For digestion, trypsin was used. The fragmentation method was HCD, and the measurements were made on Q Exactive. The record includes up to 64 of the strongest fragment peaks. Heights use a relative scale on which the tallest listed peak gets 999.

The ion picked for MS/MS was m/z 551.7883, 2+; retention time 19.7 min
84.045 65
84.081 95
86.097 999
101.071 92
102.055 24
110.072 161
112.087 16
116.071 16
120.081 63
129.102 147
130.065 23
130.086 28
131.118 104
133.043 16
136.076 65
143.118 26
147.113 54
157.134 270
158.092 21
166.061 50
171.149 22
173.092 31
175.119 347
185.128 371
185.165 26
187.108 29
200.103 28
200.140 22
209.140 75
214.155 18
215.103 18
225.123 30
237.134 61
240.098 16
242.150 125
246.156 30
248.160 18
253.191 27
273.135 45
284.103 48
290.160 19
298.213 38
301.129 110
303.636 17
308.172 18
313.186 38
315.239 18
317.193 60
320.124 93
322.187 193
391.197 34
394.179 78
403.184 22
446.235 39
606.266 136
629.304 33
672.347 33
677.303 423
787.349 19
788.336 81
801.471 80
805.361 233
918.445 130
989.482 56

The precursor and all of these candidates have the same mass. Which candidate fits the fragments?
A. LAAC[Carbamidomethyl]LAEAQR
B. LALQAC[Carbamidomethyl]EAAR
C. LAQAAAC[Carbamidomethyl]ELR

B
Ion matches (b and y): 4 for A, 13 for B and 5 for C.

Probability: 99%
Marked peaks: 84.045: imm E-H2O | 86.097: imm L/I | 101.071: imm Q | 102.055: imm E | 112.087: imm R-NH3 | 133.043: imm C(cam) | 157.134: a2 | 158.092: y1-NH3 | 175.119: y1 | 185.128: b2 | 200.103: internal QA | 214.155: internal LQ-CO | 242.150: internal LQ | 246.156: y2 | 298.213: b3 | 303.636: y5^2+ | 313.186: internal ALQ | 317.193: y3 | 394.179: y7-H2O^2+ | 403.184: y7^2+ | 446.235: y4 | 606.266: y5 | 677.303: y6 | 787.349: y7-H2O | 788.336: y7-NH3 | 805.361: y7 | 918.445: y8 | 989.482: y9